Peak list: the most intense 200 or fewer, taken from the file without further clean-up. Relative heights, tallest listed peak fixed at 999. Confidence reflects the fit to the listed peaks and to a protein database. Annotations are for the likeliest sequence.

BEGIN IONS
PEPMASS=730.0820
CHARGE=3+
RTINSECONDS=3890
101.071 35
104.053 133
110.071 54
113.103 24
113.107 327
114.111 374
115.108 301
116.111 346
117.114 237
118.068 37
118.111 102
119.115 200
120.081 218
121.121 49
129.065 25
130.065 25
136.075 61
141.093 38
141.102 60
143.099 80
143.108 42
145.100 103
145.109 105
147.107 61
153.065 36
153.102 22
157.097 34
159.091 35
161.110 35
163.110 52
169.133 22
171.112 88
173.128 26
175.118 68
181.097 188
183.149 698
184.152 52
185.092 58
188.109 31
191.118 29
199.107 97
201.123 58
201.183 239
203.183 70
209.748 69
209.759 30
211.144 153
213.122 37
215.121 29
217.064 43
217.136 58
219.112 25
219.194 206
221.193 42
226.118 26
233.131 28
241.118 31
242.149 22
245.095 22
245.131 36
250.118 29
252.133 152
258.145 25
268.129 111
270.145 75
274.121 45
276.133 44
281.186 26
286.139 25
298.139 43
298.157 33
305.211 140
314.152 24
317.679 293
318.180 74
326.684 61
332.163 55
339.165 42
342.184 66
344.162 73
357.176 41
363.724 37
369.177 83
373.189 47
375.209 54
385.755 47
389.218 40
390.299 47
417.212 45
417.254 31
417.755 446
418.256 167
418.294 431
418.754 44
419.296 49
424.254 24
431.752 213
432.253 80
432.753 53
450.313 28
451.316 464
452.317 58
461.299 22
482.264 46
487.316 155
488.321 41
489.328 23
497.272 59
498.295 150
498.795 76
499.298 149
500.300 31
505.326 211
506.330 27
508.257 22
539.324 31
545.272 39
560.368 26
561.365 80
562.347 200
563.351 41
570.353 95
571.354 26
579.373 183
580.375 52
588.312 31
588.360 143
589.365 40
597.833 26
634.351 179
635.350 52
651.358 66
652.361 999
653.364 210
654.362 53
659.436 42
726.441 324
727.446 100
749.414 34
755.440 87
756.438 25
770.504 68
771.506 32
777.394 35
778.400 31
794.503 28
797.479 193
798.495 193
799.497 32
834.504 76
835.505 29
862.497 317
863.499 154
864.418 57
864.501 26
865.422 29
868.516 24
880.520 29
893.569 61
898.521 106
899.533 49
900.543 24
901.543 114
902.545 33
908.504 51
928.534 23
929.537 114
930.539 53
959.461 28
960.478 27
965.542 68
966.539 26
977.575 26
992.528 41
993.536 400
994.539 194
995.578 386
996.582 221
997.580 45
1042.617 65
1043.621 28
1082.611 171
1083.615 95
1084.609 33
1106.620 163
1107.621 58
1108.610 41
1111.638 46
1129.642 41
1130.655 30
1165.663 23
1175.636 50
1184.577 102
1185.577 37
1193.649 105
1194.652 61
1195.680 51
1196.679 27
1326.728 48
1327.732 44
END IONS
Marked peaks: 451.316 -> y1 +K[+304.2054], 579.373 -> y2 +Q, 726.441 -> y3 +F, 363.724 -> y3^2, 797.479 -> y4 +A, 898.521 -> y5 +T, 995.578 -> y6 +P, 498.295 -> y6^2, 1082.611 -> y7 +S, 1326.728 -> y9 +MI, 418.294 -> b1 +[+304.2054]-I, 505.326 -> b2 +S, 652.361 -> b3 +M[+15.9949], 749.414 -> b4 +P, 862.497 -> b5 +I, 993.536 -> b6 +M, 1106.620 -> b7 +I, 1193.649 -> b8 +S, 561.365 -> y2-H2O, 562.347 -> y2-NH3, 880.520 -> y5-H2O, 977.575 -> y6-H2O, 487.316 -> b2-H2O, 588.360 -> b3-CH4SO, 634.351 -> b3-H2O, 798.495 -> b5-CH4SO, 929.537 -> b6-CH4SO, 1042.617 -> b7-CH4SO, 1175.636 -> b8-H2O, 390.299 -> a1, 834.504 -> a5, 965.542 -> a6, 1165.663 -> a8, 157.097 -> int(SP-CO), 171.112 -> int(PT-CO), 173.128 -> int(IS-CO), 181.097 -> int(PT-H2O), 183.149 -> int(PI-CO), 185.092 -> int(SP), 191.118 -> int(AF-CO), 199.107 -> int(PT), 201.123 -> int(IS), 211.144 -> int(PI), 217.136 -> int(IM-CO), 219.112 -> int(AF), 245.095 -> int(M[+15.9949]P), 245.131 -> int(IM), 252.133 -> int(PTA-H2O), 268.129 -> int(SPT-H2O), 270.145 -> int(PTA), 276.133 -> int(FQ), 286.139 -> int(SPT), 314.152 -> int(MIS-H2O), 332.163 -> int(MIS), 342.184 -> int(PIM), 357.176 -> int(SPTA), 417.212 -> int(PTAF), 545.272 -> int(PTAFQ), 101.071 -> immonium Q, 104.053 -> immonium M, 305.211 -> cleaved tag, 113.103 -> tag reporter, 113.107 -> tag reporter, 114.111 -> tag reporter, 115.108 -> tag reporter, 116.111 -> tag reporter, 117.114 -> tag reporter, 118.111 -> tag reporter, 119.115 -> tag reporter, 121.121 -> tag reporter, 184.152 -> int(PI-CO)+i, 419.296 -> b1+i, 452.317 -> y1+i, 488.321 -> b2-H2O+i, 489.328 -> b2-H2O+2i, 498.795 -> y6^2+i, 506.330 -> b2+i, 563.351 -> y2-NH3+i, 580.375 -> y2+i, 589.365 -> b3-CH4SO+i, 635.350 -> b3-H2O+i, 653.364 -> b3+i, 654.362 -> b3+2i, 727.446 -> y3+i, 799.497 -> b5-CH4SO+i, 835.505 -> a5+i, 863.499 -> b5+i, 864.501 -> b5+2i, 899.533 -> y5+i, 900.543 -> y5+2i, 930.539 -> b6-CH4SO+i, 966.539 -> a6+i, 994.539 -> b6+i, 996.582 -> y6+i, 997.580 -> y6+2i, 1043.621 -> b7-CH4SO+i, 1083.615 -> y7+i, 1084.609 -> y7+2i, 1107.621 -> b7+i, 1194.652 -> b8+i, 1327.732 -> y9+i
What it could be:
  [+304.2054]-ISM[+15.9949]PIMISPTAFQK[+304.2054] | 99%
Theoretical neutral mass: 2187.2257 Da
Precursor mass error: -0.7 ppm
Cleavages seen: 13 of 13
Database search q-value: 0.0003
Residues the ladder does not order: none

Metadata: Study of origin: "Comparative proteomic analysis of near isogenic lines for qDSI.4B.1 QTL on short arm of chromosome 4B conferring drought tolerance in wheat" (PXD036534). Sample source (organism): Triticum aestivum. Recorded for this sample: strain: near-isogenic line pair qDSI.4B.1-8; material: flag leaf; time: 7 days after anthesis; fraction: 8. Proteolysis was carried out with trypsin. Which instrument? Q Exactive HF.